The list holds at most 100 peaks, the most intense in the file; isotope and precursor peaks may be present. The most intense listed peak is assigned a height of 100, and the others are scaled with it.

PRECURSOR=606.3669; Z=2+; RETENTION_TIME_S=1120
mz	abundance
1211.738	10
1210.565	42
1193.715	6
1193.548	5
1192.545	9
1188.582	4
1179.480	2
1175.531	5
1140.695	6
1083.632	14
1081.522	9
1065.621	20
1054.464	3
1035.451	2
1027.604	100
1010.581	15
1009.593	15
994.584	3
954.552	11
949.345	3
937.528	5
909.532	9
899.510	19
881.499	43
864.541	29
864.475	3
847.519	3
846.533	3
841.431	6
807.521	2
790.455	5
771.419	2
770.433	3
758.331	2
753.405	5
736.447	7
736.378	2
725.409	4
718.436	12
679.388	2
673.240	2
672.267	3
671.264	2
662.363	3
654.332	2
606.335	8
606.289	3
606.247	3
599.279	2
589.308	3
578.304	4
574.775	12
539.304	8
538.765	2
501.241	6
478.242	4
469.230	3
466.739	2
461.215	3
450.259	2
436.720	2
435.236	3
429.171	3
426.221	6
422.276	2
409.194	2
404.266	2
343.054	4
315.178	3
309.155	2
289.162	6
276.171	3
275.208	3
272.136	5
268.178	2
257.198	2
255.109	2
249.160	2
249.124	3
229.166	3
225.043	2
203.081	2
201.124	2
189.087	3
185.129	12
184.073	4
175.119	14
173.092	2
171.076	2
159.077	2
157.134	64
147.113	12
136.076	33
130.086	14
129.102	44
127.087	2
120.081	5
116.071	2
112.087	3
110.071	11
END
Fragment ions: 147.113 [y1 +K]; 275.208 [y2 +K]; 422.276 [y3 +F]; 807.521 [y6 +TRK]; 404.266 [y6++]; 864.541 [y7 +G]; 1027.604 [y8 +Y]; 1140.695 [y9 +I]; 185.129 [b2 +AI]; 662.363 [b6]; 790.455 [b7 +K]; 937.528 [b8 +F]; 1065.621 [b9 +K]; 129.102 [y1-H2O]; 130.086 [y1-NH3]; 257.198 [y2-H2O]; 846.533 [y7-H2O]; 847.519 [y7-NH3]; 1009.593 [y8-H2O]; 1010.581 [y8-NH3]; 157.134 [a2]; 909.532 [a8]; 159.077 [int. GT]; 276.171 [int. KF]; 315.178 [int. GTR]; 478.242 [int. YGTR]; 112.087 [immonium R-NH3]; 120.081 [immonium F]; 136.076 [immonium Y]
Rank 1: AIYGTRKFKK
Reliability: 99%
Modifications: none
Formula: C57H94N16O13
Theoretical neutral mass: 1210.7186 Da
Matched intensity: 52%
Cleavages seen: 8 of 9
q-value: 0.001
Organism: Homo sapiens
Precursor neutral mass: 1210.719 Da
Residues whose order the peaks leave open: T5-R6

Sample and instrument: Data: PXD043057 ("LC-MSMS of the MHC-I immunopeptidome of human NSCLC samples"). Organism(s): Homo sapiens. Conditions of this sample: material: lung tumor tissue; clinical group: non-small cell lung carcinoma; extract: MHC class I immunoprecipitation (W6/32), eluted peptides. Measurement was carried out with no protease digestion. Source instrument: orbitrap.